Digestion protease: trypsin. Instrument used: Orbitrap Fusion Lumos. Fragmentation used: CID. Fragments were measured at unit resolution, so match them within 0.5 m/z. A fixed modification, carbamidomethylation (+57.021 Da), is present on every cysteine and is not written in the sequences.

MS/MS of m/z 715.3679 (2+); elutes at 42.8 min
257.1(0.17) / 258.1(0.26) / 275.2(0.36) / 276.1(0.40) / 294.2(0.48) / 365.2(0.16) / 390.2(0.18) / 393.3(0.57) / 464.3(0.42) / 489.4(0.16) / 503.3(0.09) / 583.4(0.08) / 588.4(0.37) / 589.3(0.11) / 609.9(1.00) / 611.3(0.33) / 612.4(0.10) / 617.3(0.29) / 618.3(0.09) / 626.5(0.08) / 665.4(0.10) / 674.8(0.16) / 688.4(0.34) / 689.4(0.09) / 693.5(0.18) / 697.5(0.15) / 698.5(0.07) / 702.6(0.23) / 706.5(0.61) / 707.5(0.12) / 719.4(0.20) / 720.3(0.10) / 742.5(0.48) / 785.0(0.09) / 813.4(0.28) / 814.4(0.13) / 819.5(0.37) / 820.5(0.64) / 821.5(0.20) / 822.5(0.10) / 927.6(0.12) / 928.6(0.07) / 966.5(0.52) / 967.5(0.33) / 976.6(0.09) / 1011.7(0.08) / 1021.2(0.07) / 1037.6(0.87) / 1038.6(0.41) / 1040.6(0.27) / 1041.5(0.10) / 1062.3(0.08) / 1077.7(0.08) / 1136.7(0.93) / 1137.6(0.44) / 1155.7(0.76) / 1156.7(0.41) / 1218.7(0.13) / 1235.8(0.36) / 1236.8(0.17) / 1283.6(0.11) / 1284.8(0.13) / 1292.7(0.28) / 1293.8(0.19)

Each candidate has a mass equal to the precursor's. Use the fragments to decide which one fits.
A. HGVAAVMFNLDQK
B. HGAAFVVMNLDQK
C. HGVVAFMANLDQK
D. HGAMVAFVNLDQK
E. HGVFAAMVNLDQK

C; HGVVAFMANLDQK. Totals of matched b and y ions: 16 for A, 14 for B, 21 for C, 13 for D and 16 for E.

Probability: 99%
Ion assignments:
m/z 257.1: y2-H2O
m/z 275.2: y2
m/z 294.2: b3
m/z 390.2: y3
m/z 393.3: b4
m/z 464.3: b5
m/z 503.3: y4
m/z 583.4: a6
m/z 611.3: b6
m/z 612.4: b6 isotope
m/z 617.3: y5
m/z 618.3: y5 isotope
m/z 688.4: y6
m/z 689.4: y6 isotope
m/z 706.5: precursor-H2O^2+
m/z 742.5: b7
m/z 813.4: b8
m/z 814.4: b8 isotope
m/z 819.5: y7
m/z 927.6: b9
m/z 928.6: b9 isotope
m/z 966.5: y8
m/z 967.5: y8 isotope
m/z 1037.6: y9
m/z 1038.6: y9 isotope
m/z 1040.6: b10
m/z 1041.5: b10 isotope
m/z 1136.7: y10
m/z 1137.6: y10 isotope
m/z 1155.7: b11
m/z 1156.7: b11 isotope
m/z 1218.7: y11-NH3
m/z 1235.8: y11
m/z 1236.8: y11 isotope
m/z 1283.6: b12
m/z 1292.7: y12
m/z 1293.8: y12 isotope